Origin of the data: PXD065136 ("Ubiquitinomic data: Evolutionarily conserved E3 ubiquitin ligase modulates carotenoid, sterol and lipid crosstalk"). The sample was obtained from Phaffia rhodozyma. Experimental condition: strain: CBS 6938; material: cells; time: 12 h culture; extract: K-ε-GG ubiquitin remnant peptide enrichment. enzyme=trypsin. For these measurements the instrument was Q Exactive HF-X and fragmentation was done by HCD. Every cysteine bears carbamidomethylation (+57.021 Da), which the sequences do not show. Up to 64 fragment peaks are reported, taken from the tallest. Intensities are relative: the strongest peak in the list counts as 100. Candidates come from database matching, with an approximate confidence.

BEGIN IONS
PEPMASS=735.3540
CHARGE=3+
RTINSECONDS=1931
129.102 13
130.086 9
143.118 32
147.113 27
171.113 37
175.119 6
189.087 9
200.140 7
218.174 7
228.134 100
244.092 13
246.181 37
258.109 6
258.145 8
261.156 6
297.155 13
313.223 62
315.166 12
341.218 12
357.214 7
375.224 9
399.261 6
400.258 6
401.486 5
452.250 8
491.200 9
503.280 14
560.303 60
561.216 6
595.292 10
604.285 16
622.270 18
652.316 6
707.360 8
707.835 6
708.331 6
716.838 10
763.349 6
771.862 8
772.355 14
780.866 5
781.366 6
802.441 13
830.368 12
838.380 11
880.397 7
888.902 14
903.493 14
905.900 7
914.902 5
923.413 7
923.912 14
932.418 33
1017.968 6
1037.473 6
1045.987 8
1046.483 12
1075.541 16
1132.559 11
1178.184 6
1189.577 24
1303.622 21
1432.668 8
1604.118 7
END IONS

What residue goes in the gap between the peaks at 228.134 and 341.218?
That is a gap of 113.084, so it matches leucine or isoleucine (L/I) (residue mass 113.084).

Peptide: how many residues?
It has 22 residues.

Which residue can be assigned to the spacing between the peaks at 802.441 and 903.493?
The gap amounts to 101.052; the matching residue is threonine (T) at residue mass 101.048.

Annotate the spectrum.
147.11 -> y1+ +K, 246.18 -> y2+ +V, 375.22 -> y3+ +E, 503.28 -> y5+ +GA, 560.30 -> y6+ +G, 802.44 -> y7+ +K[+114.0429], 903.49 -> y8+ +T, 452.25 -> y8++, 1075.54 -> y10+ +GD, 1132.56 -> y11+ +G, 1189.58 -> y12+ +G, 595.29 -> y12++, 1303.62 -> y13+ +N, 652.32 -> y13++, 1432.67 -> y14+ +E, 716.84 -> y14++, 780.87 -> y15++ +Q, 838.38 -> y16++ +D, 888.90 -> y17++ +T, 932.42 -> y18++ +S, 1045.99 -> y21++ +GGL, 171.11 -> b2+ +LG, 228.13 -> b3+ +G, 341.22 -> b4+ +L, 129.10 -> y1-H2O+, 130.09 -> y1-NH3+, 357.21 -> y3-H2O+, 707.84 -> y14-H2O++, 771.86 -> y15-H2O++, 772.36 -> y15-NH3++, 880.40 -> y17-NH3++, 923.41 -> y18-H2O++, 923.91 -> y18-NH3++, 1037.47 -> y21-NH3++, 143.12 -> a2+, 200.14 -> a3+, 313.22 -> a4+, 189.09 -> int(ST), 244.09 -> int(DQ), 258.11 -> int(QE), 258.15 -> int(GLS), 315.17 -> int(GGLS), 708.33 -> y14-H2O++ M+1, 781.37 -> y15++ M+1, 1046.48 -> y21++ M+1

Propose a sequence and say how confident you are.
LGGLSTDQENGGGDTK[+114.0429]GGAEVK
Estimated confidence: firm, 99%
Runners-up: none in contention

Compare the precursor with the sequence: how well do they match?
Error in ppm: +2.2 (calculated m/z 735.3524).

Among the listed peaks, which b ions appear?
b2, b3 and b4.

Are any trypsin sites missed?
Zero missed sites.